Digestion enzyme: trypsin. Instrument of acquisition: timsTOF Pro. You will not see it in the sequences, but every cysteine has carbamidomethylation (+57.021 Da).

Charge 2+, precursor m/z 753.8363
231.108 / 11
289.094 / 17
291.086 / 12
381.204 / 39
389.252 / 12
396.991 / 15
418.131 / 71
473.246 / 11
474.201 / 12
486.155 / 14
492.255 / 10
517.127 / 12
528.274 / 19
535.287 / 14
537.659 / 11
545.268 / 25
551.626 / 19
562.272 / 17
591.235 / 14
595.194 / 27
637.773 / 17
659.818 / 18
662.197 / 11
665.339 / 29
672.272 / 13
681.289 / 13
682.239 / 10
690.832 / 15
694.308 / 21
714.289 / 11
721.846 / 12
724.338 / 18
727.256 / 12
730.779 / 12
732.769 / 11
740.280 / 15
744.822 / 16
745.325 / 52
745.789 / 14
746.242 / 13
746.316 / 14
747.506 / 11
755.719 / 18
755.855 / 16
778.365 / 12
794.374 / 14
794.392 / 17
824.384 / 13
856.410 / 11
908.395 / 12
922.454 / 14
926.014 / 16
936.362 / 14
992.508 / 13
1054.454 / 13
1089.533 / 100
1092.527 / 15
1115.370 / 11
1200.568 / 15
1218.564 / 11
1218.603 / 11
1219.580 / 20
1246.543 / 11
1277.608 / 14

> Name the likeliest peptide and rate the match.
CQEPAQQHFFSK - 99%

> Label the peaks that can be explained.
381.204 y3+ +FSK, 528.274 y4+ +F, 665.339 y5+ +H, 992.508 y8+ +AQQ, 1089.533 y9+ +P, 545.268 y9++, 1218.603 y10+ +E, 289.094 b2+ +CQ, 418.131 b3+ +E, 714.289 b6+ +PAQ, 1200.568 y10-H2O+, 672.272 b11-NH3++, 744.822 parent-H2O++, 745.325 parent-NH3++, 562.272 int PAQQH

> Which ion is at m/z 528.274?
The ion y4+ accounts for m/z 528.274: the last 4 residues (FFSK), charge 1+.